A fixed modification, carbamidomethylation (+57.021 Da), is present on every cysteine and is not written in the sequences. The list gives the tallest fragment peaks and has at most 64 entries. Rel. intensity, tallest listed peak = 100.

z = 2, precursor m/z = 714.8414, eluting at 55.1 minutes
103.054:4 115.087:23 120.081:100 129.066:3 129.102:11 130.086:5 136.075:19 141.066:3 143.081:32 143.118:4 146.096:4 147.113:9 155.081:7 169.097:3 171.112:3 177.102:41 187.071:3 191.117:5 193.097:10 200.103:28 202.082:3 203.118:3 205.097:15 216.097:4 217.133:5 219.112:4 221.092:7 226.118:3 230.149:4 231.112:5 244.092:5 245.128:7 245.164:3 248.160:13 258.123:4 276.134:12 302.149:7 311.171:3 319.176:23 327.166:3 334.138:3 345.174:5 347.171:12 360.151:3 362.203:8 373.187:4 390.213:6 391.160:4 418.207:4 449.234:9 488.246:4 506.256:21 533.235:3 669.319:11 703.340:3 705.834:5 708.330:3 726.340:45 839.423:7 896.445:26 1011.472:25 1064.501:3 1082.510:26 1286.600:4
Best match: AAGFADGLGYGSNTK - 99%
Mods: none
Chemical formula: C62H93N17O22
Calculated monoisotopic mass: 1427.6681 Da
Precursor mass error: +0.1 ppm
Intensity explained: 90%
Bond coverage: 13 of 14
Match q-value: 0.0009
Protein's organism: Brugia malayi
Termini: one end was not made by the enzyme
Stretches of unproven order: none
Matched peaks: 115.087 is a2 | 120.081 is imm(F) | 129.066 is int AG | 129.102 is y1-H2O | 130.086 is y1-NH3 | 136.075 is imm(Y) | 143.081 is b2 | 143.118 is int GL-CO | 147.113 is y1 | 171.112 is int GL | 177.102 is int GF-CO | 187.071 is int AD | 191.117 is int FA-CO | 193.097 is int GY-CO | 200.103 is b3 | 202.082 is int SN | 205.097 is int GF | 216.097 is int NT | 219.112 is int FA | 221.092 is int GY | 230.149 is y2-H2O | 244.092 is int ADG | 248.160 is y2 | 276.134 is int AGF | 319.176 is a4 | 334.138 is int FAD | 345.174 is y3-NH3 | 347.171 is b4 | 360.151 is int GSNT | 362.203 is y3 | 390.213 is a5 | 391.160 is int GFAD | 418.207 is b5 | 449.234 is y4 | 488.246 is y5-H2O | 506.256 is y5 | 533.235 is b6 | 669.319 is y6 | 703.340 is b8 | 705.834 is parent-H2O^2 | 708.330 is y7-H2O | 726.340 is y7 | 839.423 is y8 | 896.445 is y9 | 1011.472 is y10 | 1064.501 is y11-H2O | 1082.510 is y11 | 1286.600 is y13

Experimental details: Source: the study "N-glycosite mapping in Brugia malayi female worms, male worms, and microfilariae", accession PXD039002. Sample: Brugia malayi. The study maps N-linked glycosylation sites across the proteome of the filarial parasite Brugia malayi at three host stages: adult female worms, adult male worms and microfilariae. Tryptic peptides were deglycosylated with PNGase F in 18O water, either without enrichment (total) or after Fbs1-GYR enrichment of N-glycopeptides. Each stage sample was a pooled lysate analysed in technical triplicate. Experimental condition: material: microfilariae; time: microfilariae; treatment: PNGase F deglycosylation in 18O water; extract: total tryptic peptides (no enrichment). Proteins were subjected to digestion with trypsin. Acquisition details: instrument Q Exactive, fragmentation HCD.